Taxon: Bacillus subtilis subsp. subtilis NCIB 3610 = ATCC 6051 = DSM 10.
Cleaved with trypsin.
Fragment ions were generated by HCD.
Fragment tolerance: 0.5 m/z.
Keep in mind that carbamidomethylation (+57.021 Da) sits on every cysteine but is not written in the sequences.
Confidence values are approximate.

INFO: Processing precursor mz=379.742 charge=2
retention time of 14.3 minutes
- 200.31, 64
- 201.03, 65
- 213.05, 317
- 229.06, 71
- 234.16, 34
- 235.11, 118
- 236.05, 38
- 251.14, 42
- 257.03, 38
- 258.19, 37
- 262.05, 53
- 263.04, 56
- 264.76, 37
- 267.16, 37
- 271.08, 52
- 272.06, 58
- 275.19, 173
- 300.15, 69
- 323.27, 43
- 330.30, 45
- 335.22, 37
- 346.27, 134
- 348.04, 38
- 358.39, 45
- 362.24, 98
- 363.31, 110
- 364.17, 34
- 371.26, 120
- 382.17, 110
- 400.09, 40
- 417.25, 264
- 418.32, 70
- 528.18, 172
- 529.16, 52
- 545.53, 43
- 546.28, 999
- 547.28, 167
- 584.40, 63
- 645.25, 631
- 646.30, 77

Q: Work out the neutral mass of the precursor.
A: In daltons, 757.469, from (m/z − 1.00728) × 2.

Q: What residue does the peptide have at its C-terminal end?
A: Lysine (K)

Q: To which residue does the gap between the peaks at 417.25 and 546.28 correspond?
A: The difference is 129.03, which corresponds to glutamate (E), residue mass 129.04.

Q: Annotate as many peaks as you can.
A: y2 +KK at 275.19; y3 +A at 346.27; y4 +A at 417.25; y5 +E at 546.28; y6 +V at 645.25; b2 +IV at 213.05; y4 13C at 418.32; y5 13C at 547.28; y6 13C at 646.30

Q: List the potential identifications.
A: IVEAAKK
How sure: 99%

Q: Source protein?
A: Alanine--anticapsin ligase (bacD, Q8KWT3), residues 290 to 296; number of other genes with the same peptide: 1.